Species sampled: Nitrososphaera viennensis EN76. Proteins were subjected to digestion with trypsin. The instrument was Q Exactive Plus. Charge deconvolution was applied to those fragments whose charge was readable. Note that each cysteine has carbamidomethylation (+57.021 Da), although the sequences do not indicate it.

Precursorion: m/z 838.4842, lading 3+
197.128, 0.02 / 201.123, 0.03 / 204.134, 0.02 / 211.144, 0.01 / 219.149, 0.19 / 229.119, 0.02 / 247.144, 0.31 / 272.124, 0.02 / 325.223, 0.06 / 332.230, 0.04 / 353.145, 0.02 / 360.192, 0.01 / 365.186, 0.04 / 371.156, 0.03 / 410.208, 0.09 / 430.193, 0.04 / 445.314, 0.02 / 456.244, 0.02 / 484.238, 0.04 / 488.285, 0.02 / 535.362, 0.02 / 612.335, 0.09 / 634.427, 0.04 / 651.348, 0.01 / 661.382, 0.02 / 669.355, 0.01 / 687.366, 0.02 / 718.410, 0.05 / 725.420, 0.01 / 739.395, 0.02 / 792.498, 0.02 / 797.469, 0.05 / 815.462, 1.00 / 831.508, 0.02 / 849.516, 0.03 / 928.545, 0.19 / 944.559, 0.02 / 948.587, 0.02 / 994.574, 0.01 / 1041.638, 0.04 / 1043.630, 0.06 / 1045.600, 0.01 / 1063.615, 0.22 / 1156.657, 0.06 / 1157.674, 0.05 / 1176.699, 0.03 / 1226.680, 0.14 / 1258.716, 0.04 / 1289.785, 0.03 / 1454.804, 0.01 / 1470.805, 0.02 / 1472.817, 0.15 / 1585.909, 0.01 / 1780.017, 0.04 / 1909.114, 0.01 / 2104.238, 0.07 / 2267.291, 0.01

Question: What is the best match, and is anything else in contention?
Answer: VFYPVKPIVGTGVDILPGSELKGK [confident, 99%]

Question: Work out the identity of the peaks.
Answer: 197.128 -> int. PV | 201.123 -> int. DI-CO | 204.134 -> y2 | 211.144 -> int. PI | 219.149 -> a2 | 229.119 -> int. DI | 247.144 -> b2 | 272.124 -> int. GVD | 325.223 -> int. PVK | 332.230 -> y3 | 360.192 -> int. YPV | 371.156 -> int. PGSE | 410.208 -> b3 | 445.314 -> y4 | 484.238 -> int. PGSEL | 488.285 -> int. YPVK | 535.362 -> int. PVKPI | 612.335 -> int. PGSELK | 634.427 -> int. PVKPIV | 661.382 -> y6 | 718.410 -> y7 | 815.462 -> y8 | 928.545 -> y9 | 944.559 -> b8 | 1041.638 -> y10 | 1043.630 -> b9 | 1156.657 -> y11 | 1258.716 -> b12 | 1454.804 -> b14-H2O | 1470.805 -> y15 | 1472.817 -> b14 | 1585.909 -> b15 | 1780.017 -> y18 | 2104.238 -> y21 | 2267.291 -> y22

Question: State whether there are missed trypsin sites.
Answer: 1, after K22.

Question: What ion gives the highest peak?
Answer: m/z 815.462 represents y8, namely the last 8 residues (PGSELKGK), charge 1+.

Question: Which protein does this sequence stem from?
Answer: Glucose/ribitol dehydrogenase family protein (sdr-1, A0A060HH82), residues 341 to 364.